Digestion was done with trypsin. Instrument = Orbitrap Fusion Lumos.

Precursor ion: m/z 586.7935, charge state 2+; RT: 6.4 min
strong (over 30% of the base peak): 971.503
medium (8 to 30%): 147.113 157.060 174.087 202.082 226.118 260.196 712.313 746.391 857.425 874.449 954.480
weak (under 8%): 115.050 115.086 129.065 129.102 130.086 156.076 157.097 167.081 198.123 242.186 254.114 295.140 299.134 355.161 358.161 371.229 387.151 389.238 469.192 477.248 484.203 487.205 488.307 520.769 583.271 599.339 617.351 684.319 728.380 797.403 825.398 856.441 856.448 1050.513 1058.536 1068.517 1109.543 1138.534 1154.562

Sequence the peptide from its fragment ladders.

The precursor ion (m/z 586.7935, charge 2+) has a neutral mass of 1171.572 Da.

y series, C-terminal residue first, counted from water plus a proton (19.018):
y1 147.113: +128.095 = K
y2 260.196: +113.083 = L/I
y3 389.238: +129.042 = E
y4 488.307: +99.069 = V
y5 617.351: +129.044 = E
y6 746.391: +129.040 = E
y7 874.449: +128.058 = Q
y8 971.503: +97.054 = P
y9 1058.536: +87.033 = S
MH+ - last y ion: 114.04 = N

b-ion ladder, read starting at the N-terminus, from a single proton (1.007):
b2 202.082: +201.075 = a mass that would fit N + S
b3 299.134: +97.052 = P

The peptide NSPQEEVELK is the match, with a theoretical mass of 1171.572 Da. Note that the steps do not separate L from I.

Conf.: 99%
Annotation: y1-H2O (129.102) | y1-NH3 (130.086) | y1 (147.113) | a2 (174.087) | int. PQ-CO (198.123) | b2 (202.082) | int. PQ (226.118) | y2-H2O (242.186) | y2 (260.196) | b3 (299.134) | int. PQE (355.161) | int. EEV (358.161) | y3-H2O (371.229) | int. QEE (387.151) | y3 (389.238) | y8-H2O^2 (477.248) | int. PQEE (484.203) | int. EEVE (487.205) | y4 (488.307) | y9-H2O^2 (520.769) | int. PQEEV (583.271) | y5-H2O (599.339) | y5 (617.351) | int. PQEEVE (712.313) | y6-H2O (728.380) | y6 (746.391) | y7-H2O (856.441) | y7-NH3 (857.425) | y7 (874.449) | y8-NH3 (954.480) | y8 (971.503) | y9 (1058.536)